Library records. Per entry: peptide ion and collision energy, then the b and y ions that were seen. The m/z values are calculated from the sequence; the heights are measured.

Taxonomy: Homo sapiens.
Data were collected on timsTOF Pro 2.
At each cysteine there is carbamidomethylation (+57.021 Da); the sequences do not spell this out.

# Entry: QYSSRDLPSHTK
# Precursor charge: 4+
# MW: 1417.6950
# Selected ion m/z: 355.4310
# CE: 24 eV
MZ | int | label
248.160 | 55 | y2
385.219 | 56 | y3
399.211 | 84 | y7²⁺
472.251 | 56 | y4
520.778 | 77 | y9²⁺
564.294 | 60 | y10²⁺
569.304 | 100 | y5
737.321 | 48 | b6
//

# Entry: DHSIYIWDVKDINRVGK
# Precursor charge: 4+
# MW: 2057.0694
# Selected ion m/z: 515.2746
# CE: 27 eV
MZ | int | label
453.209 | 33 | b4
459.304 | 13 | y4
465.280 | 85 | y8²⁺
514.814 | 58 | y9²⁺
515.735 | 67 | b8²⁺
572.328 | 58 | y10²⁺
616.273 | 28 | b5
665.367 | 55 | y11²⁺
686.431 | 60 | y6
686.830 | 67 | b11²⁺
721.909 | 55 | y12²⁺
729.357 | 100 | b6
801.458 | 34 | y7
803.441 | 50 | y13²⁺
//

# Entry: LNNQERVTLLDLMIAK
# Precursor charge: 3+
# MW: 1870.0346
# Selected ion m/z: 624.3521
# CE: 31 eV
MZ | int | label
378.193 | 94 | b6²⁺
478.251 | 89 | b8²⁺
509.304 | 100 | y9²⁺
534.793 | 82 | b9²⁺
575.359 | 58 | y5
648.849 | 25 | b11²⁺
690.385 | 54 | y6
701.410 | 63 | y12²⁺
755.379 | 52 | b6
765.440 | 67 | y13²⁺
803.470 | 40 | y7
822.461 | 74 | y14²⁺
827.453 | 80 | b14²⁺
854.448 | 49 | b7
862.972 | 85 | b15²⁺
879.483 | 98 | y15²⁺
916.554 | 88 | y8
955.496 | 27 | b8
1017.601 | 45 | y9
//

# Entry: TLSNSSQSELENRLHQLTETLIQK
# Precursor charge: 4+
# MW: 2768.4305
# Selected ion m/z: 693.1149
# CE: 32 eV
MZ | int | label
503.246 | 67 | b5
602.387 | 85 | y5
718.337 | 83 | b7
797.457 | 94 | y13²⁺
861.979 | 26 | y14²⁺
983.042 | 100 | y16²⁺
1026.558 | 58 | y17²⁺
1084.533 | 90 | b19²⁺
1090.587 | 77 | y18²⁺
1177.619 | 56 | y20²⁺
//

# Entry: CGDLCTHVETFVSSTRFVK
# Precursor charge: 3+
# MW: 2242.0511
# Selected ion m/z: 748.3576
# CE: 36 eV
MZ | int | label
333.086 | 85 | b3
446.170 | 43 | b4
536.713 | 100 | b9²⁺
587.237 | 67 | b10²⁺
650.398 | 54 | y5
700.383 | 32 | y12²⁺
737.430 | 7 | y6
819.436 | 90 | y14²⁺
824.462 | 53 | y7
899.451 | 13 | y15²⁺
923.531 | 35 | y8
955.993 | 46 | y16²⁺
999.446 | 48 | b17²⁺
1013.507 | 57 | y17²⁺
1171.647 | 22 | y10
1173.466 | 61 | b10
//

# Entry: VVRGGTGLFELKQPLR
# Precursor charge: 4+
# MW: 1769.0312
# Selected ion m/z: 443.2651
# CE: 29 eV
MZ | int | label
257.161 | 59 | y4²⁺
385.256 | 36 | y3
442.272 | 52 | y7²⁺
469.288 | 13 | b5
513.314 | 46 | y4
515.806 | 69 | y8²⁺
570.336 | 42 | b6
600.859 | 38 | y10²⁺
627.357 | 46 | b7
629.369 | 46 | b12²⁺
641.409 | 100 | y5
740.441 | 24 | b8
754.493 | 62 | y6
883.536 | 33 | y7
887.510 | 54 | b9
1016.552 | 31 | b10
//

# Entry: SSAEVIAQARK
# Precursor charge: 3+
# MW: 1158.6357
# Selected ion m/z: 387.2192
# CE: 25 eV
MZ | int | label
287.177 | 80 | y5²⁺
374.251 | 67 | y3
493.293 | 100 | y9²⁺
502.310 | 67 | y4
573.347 | 73 | y5
686.431 | 64 | y6
785.499 | 65 | y7
914.542 | 45 | y8
//

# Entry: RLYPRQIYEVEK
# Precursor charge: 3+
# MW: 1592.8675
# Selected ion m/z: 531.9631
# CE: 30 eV
MZ | int | label
270.192 | 1 | b2
276.155 | 14 | y2
334.169 | 12 | y5²⁺
343.708 | 23 | b5²⁺
375.224 | 11 | y3
407.738 | 16 | b6²⁺
433.256 | 8 | b3
464.280 | 31 | b7²⁺
504.266 | 5 | y4
530.309 | 12 | b4
545.811 | 22 | b8²⁺
581.317 | 17 | y9²⁺
610.333 | 100 | b9²⁺
659.867 | 29 | b10²⁺
667.330 | 9 | y5
686.410 | 5 | b5
724.388 | 56 | b11²⁺
780.414 | 1 | y6
908.472 | 15 | y7
//

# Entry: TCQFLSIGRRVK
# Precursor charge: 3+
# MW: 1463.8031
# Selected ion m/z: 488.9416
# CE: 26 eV
MZ | int | label
262.086 | 33 | b2
402.282 | 62 | y3
408.264 | 18 | y7²⁺
464.806 | 60 | y8²⁺
538.340 | 53 | y9²⁺
602.370 | 100 | y10²⁺
682.385 | 57 | y11²⁺
815.521 | 21 | y7
//

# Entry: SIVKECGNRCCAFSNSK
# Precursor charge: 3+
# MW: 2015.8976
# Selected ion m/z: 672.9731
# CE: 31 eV
MZ | int | label
428.287 | 97 | b4
435.220 | 56 | y4
557.329 | 61 | b5
622.269 | 72 | y10²⁺
650.780 | 80 | y11²⁺
653.325 | 29 | y6
717.360 | 36 | b6
730.795 | 81 | y12²⁺
795.316 | 84 | y13²⁺
859.364 | 100 | y14²⁺
892.387 | 82 | b15²⁺
908.898 | 58 | y15²⁺
//